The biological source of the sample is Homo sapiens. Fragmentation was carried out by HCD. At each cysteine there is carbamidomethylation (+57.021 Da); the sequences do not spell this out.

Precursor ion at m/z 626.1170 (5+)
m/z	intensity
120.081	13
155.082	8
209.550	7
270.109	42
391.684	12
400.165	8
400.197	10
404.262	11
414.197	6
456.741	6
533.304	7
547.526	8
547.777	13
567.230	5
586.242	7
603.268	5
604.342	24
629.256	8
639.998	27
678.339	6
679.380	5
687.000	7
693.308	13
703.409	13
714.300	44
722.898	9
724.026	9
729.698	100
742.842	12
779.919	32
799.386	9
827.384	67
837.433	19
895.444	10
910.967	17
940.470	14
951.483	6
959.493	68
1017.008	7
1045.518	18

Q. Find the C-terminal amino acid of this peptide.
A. K, that is, lysine.

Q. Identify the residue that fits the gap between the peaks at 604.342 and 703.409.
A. Difference 99.067, in line with valine (V) (residue mass 99.068).

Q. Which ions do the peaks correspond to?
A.
ion	m/z
y3	404.26
y4	533.30
y5	604.34
y6	703.41
y12 2+	679.38
y13 2+	722.90
y14 2+	779.92
y15 2+	837.43
y16 2+	910.97
y17 2+	959.49
y17 3+	640.00
y18 2+	1017.01
y18 3+	678.34
y19 2+	1045.52
y20 3+	729.70
b3	400.17
b4	586.24
b5	714.30
b6	827.38
b6 2+	414.20
b7	940.47
b9 2+	547.78
a6	799.39
int(PG)	155.08
int(PGD)	270.11
int(DHWQ)	567.23
int(PGDPFD)	629.26
F immonium	120.08

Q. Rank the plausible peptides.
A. FDHWQILPGDPFDNSSRPSQVVAETRK
Confidence in the match: 0.99

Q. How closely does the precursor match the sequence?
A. The mass error is +5.3 ppm, as the calculated m/z is 626.1137.

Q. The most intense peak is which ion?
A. The ion observed at m/z 729.698 is y20 3+. It represents the last 20 residues (PGDPFDNSSRPSQVVAETRK), charge 3+.